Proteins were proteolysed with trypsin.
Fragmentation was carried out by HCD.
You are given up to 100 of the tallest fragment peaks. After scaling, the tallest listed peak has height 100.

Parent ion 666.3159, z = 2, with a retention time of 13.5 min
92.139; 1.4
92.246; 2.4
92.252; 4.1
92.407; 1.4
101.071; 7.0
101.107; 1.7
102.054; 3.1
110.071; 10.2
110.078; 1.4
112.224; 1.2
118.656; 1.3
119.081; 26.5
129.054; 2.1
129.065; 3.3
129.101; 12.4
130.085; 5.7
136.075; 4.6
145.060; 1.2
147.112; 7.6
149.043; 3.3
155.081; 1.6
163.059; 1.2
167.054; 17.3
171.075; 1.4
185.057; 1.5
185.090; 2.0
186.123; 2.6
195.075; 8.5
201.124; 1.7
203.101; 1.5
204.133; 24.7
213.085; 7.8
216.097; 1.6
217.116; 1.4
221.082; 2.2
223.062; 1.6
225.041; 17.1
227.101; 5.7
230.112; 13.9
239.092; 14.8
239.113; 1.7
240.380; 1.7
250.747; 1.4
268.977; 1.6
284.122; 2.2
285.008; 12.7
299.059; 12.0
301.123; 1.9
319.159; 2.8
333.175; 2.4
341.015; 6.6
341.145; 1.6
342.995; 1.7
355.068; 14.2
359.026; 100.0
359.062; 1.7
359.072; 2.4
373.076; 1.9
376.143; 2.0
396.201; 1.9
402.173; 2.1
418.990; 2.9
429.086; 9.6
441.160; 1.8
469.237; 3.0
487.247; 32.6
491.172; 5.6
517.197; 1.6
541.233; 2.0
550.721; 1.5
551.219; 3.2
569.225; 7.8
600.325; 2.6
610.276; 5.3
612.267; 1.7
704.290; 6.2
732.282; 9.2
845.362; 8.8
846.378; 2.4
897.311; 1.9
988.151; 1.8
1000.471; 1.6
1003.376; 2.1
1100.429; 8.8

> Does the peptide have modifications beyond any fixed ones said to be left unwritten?
Modifications to report: none.

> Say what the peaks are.
a2 = 101.071; imm. K = 101.107; imm. E = 102.054; imm. H = 110.071; b2 = 129.065; y1-H2O = 129.101; y1-NH3 = 130.085; imm. Y = 136.075; y1 = 147.112; y2-H2O = 186.123; y2 = 204.133; b3 = 216.097; internal-PGE = 284.122; y3 = 333.175; internal-PGEG = 341.145; internal-THY = 402.173; y5-H2O = 469.237; y5 = 487.247; internal-DTHY = 517.197; a6 = 541.233; b6-H2O = 551.219; b6 = 569.225; y6 = 600.325; a7 = 704.290; b7 = 732.282; b8 = 845.362

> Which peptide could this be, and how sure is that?
GASDTHYIPGEGK
Chance of being right: 0.99

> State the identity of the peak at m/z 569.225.
m/z 569.225 is identified as b6, representing the first 6 residues (GASDTH), charge 1+.